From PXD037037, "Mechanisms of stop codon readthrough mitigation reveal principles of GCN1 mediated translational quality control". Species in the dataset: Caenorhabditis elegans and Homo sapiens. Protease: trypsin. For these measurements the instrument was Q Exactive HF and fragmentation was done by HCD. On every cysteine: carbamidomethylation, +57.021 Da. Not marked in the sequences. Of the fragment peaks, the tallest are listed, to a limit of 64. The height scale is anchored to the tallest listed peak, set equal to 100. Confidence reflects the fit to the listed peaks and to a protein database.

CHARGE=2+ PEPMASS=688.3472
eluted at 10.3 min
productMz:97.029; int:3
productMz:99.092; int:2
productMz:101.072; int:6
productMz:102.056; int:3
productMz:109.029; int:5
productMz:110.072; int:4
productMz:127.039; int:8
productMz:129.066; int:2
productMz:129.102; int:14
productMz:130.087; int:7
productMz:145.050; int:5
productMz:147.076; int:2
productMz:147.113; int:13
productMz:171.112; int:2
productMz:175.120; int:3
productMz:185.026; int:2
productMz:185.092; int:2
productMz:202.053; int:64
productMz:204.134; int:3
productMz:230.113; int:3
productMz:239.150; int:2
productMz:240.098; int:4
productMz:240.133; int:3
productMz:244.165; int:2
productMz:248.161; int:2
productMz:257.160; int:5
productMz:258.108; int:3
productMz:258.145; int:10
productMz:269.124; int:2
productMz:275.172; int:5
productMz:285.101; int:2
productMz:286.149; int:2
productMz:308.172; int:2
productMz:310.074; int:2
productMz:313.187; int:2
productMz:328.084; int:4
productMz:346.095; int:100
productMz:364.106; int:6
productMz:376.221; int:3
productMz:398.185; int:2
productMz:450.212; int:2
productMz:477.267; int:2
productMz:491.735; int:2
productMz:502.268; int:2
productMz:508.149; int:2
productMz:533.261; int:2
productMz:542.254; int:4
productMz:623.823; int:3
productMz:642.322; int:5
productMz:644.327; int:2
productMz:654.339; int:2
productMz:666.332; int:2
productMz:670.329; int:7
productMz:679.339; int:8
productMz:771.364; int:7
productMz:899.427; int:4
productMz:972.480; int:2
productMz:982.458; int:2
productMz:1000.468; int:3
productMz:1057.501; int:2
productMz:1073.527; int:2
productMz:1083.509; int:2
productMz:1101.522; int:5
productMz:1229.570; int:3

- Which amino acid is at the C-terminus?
  Lysine, K.

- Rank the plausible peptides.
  {"ERQEVEQTTQK": 0.99}

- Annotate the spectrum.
  y1 (147.113), y2 (275.172), y3 (376.221), y4 (477.267), y10++ (623.823), b2 (286.149), b5 (642.322), b6 (771.364), b7 (899.427), b7++ (450.212), b8 (1000.468), b9 (1101.522), b10 (1229.570), y1-H2O (129.102), y1-NH3 (130.087), y2-H2O (257.160), y2-NH3 (258.145), y9-NH3 (1073.527), b2-NH3 (269.124), b8-H2O (982.458), b8-H2O++ (491.735), b9-H2O (1083.509), b9-H2O++ (542.254), a1 (102.056), a8 (972.480), parent-H2O++ (679.339), imm(Q) (101.072)

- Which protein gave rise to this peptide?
  SAYSvFN domain-containing protein (C13F10.5, O01486, Caenorhabditis elegans), residues 22 to 32.

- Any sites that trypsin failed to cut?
  1, located after R2.

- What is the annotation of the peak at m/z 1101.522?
  m/z 1101.522: b9, the first 9 residues (ERQEVEQTT), charge 1+.